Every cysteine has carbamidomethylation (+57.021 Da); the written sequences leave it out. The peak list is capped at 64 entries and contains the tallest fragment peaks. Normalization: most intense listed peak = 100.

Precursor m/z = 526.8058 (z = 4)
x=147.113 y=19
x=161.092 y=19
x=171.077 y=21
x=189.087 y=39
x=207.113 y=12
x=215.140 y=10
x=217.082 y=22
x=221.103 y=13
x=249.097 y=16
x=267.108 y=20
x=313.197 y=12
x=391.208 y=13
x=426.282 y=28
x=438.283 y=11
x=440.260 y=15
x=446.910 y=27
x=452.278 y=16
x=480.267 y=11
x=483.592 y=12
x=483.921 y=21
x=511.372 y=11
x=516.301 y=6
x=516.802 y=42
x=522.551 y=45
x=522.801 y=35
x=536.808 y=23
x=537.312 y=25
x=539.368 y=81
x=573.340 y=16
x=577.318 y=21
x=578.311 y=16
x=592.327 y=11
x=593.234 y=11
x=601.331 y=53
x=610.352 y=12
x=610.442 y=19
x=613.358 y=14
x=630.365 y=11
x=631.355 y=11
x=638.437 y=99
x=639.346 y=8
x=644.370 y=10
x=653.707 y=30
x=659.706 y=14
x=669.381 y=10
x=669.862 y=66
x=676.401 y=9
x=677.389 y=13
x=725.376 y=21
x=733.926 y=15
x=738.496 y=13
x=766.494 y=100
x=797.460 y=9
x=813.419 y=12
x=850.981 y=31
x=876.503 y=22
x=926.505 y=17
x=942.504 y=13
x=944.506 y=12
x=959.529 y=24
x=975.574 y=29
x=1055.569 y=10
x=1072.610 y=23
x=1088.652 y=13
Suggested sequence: (+43.01)-LRLLVQHEINTLRAQEK, probability 99%
Mods: carbamylation on the N-terminus
Chemical formula: C91H158N30O27
Explained intensity: 63%
Bond coverage: 12 of 16
Assigned peaks: [(147.113, "y1+"), (631.355, "y5+"), (959.529, "y8+"), (480.267, "y8++"), (1072.610, "y9+"), (536.808, "y9++"), (601.331, "y10++"), (669.862, "y11++"), (446.910, "y11+++"), (313.197, "b2+"), (426.282, "b3+"), (539.368, "b4+"), (638.437, "b5+"), (766.494, "b6+"), (452.278, "b7++"), (516.802, "b8++"), (573.340, "b9++"), (630.365, "b10++"), (610.352, "b15+++"), (942.504, "y8-NH3+"), (592.327, "y10-H2O++"), (725.376, "y12-NH3++"), (511.372, "a4+"), (610.442, "a5+"), (738.496, "a6+"), (522.551, "precursor-NH3++++"), (215.140, "int. TL"), (249.097, "int. HE-H2O"), (267.108, "int. HE"), (522.801, "precursor-NH3++++ M+1"), (537.312, "y9++ M+1")]

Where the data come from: Biological source: Homo sapiens. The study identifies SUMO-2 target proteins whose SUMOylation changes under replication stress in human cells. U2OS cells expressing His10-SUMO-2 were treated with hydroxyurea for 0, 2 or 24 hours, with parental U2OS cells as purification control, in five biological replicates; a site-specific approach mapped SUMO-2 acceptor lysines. Conditions of this sample: strain: U2OS; treatment: untreated; time: 0 h; extract: His10-SUMO-2 conjugate purification (denaturing). The peptides result from digestion with trypsin. Precursor fragmentation: HCD.